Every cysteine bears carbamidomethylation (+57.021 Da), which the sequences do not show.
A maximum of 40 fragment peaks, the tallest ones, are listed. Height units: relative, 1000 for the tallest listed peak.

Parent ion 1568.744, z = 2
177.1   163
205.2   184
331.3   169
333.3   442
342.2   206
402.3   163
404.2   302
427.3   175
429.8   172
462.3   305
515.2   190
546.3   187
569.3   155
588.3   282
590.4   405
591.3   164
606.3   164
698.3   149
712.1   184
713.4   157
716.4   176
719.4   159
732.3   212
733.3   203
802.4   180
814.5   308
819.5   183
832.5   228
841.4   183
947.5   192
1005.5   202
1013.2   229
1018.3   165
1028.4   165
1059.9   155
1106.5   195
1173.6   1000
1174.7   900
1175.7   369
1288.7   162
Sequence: GFQASDGSSVVVSENAEALDPEDLEKESVK
Est. probability: 90%
Mods: none; Explained intensity: 58%; From protein: ATP synthase subunit alpha (atpA, A0R202); Organism: Mycolicibacterium smegmatis; Order not shown by the fragments: G1-F2, Q3-A4, S5-D6, G7-L19, P21-E22, S28-K30
Annotation: y3+ (333.3), y4+ (462.3), y5+ (590.4), y6+ (719.4), y7+ (832.5), y8+ (947.5), y10+ (1173.6), y11+ (1288.7), b2+ (205.2), b4+ (404.2), b6+ (606.3), y7-H2O+ (814.5), b6-H2O+ (588.3), b8-H2O+ (732.3), b11-NH3+ (1018.3), a2+ (177.1), y5+ 13C (591.3), y10+ 13C (1174.7)

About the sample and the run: The sample is from Mycolicibacterium smegmatis. Recorded for this sample: material: whole cells; medium: Middlebrook 7H9; time: mid-exponential phase (OD600 0.8); genotype: wild type. Enzymatic digestion was performed using trypsin. The data come from Orbitrap Fusion. Fragments were measured at unit resolution, so match them within 0.5 m/z.